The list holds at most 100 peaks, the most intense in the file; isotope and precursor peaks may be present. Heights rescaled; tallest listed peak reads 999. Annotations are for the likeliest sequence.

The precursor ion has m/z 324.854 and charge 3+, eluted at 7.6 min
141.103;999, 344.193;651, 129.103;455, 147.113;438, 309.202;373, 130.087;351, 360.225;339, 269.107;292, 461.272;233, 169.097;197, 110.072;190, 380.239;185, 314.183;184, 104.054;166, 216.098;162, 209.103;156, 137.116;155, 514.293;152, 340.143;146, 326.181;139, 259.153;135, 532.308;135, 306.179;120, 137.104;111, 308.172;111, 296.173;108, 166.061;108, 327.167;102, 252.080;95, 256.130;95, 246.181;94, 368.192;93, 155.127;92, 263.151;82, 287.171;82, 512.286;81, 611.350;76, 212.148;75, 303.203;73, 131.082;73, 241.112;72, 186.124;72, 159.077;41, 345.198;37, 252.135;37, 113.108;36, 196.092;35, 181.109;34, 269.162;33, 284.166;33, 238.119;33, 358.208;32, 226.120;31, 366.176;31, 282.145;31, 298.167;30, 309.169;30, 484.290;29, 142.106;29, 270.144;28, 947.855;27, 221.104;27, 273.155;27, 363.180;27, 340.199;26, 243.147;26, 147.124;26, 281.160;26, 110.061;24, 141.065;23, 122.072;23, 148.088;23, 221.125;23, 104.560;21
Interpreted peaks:
mz,ion
147.113,y1+
246.181,y2+
303.203,y3+
360.225,y4+
461.272,y5+
532.308,y6+
263.151,y9+++
186.124,b1+
273.155,b2+
344.193,b3+
221.125,b4++
512.286,b5+
129.103,y1-H2O+
130.087,y1-NH3+
514.293,y6-H2O+
611.350,y7-H2O+
306.179,y7-H2O++
256.130,b2-NH3+
327.167,b3-NH3+
298.167,b6-H2O++
484.290,a5+
216.098,int(TGG)
252.135,int(PAT-H2O)
270.144,int(PAT)
345.198,b3+ 13C
Candidate: (+57.02)-KSAPATGGVK
Posterior probability: 0.75
Lower-ranked matches: K(+57.02)SAPATGGVK (confidence 0.15)

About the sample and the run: Taxon: Homo sapiens. Experimental condition: strain: HEK293T; material: nuclear extract pull-down; extract: mononucleosome pull-down, in-gel digest; bait: H2AK119ub1 mononucleosome and unmodified H2A mononucleosome mixed. Protein digestion was performed with trypsin. Instrument: Q Exactive, HCD.